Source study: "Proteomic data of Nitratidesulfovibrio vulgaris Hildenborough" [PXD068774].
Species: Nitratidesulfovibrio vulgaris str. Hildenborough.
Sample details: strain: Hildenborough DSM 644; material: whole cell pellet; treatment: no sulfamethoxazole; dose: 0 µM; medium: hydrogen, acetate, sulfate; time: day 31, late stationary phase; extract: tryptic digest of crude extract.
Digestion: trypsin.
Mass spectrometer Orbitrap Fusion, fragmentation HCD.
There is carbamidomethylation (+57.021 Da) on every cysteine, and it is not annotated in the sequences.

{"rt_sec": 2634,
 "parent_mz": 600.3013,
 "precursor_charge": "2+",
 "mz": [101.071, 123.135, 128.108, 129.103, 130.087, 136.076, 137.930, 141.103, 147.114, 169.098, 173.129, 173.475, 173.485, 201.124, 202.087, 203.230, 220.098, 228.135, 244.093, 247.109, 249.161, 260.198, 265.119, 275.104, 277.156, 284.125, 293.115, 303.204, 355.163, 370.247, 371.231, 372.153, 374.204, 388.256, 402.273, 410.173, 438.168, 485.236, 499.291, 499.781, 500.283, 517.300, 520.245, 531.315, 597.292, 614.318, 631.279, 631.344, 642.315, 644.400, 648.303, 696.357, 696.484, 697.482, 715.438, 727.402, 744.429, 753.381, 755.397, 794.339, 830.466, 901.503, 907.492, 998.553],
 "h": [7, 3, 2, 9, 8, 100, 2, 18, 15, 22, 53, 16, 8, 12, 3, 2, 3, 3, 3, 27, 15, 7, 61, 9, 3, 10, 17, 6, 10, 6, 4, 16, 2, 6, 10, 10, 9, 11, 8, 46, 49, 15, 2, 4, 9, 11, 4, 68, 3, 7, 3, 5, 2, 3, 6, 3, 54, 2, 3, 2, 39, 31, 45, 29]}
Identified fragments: 147.114 (y1) | 260.198 (y2) | 388.256 (y3) | 517.300 (y4) | 631.344 (y5) | 744.429 (y6) | 907.492 (y7) | 293.115 (b2) | 129.103 (y1-18) | 130.087 (y1-17) | 370.247 (y3-18) | 371.231 (y3-17) | 499.291 (y4-18) | 614.318 (y5-17) | 727.402 (y6-17) | 275.104 (b2-18) | 438.168 (b3-18) | 794.339 (b6-18) | 265.119 (a2) | 228.135 (int LN) | 244.093 (int NE) | 249.161 (int YL-28) | 277.156 (int YL) | 372.153 (int NEQ) | 485.236 (int LNEQ) | 520.245 (int YLNE) | 101.071 (Q immonium) | 136.076 (Y immonium)
Candidate peptides:
1. EYYLNEQIK (confidence 99%)
Molecular formula: C55H82N12O18; Precursor error: +0.9 ppm; Cleavages seen: 7 of 8; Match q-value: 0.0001; Taxon: Nitratidesulfovibrio vulgaris; Order taken from the database: E1-Y2
Probably mixed in: TVPADALEVGVK (2+, m/z 599.84): 201.124 (b2) | 303.204 (y3) | 402.273 (y4) | 531.315 (y5) | 644.400 (y6) | 715.438 (y7) | 830.466 (y8) | 901.503 (y9) | 998.553 (y10)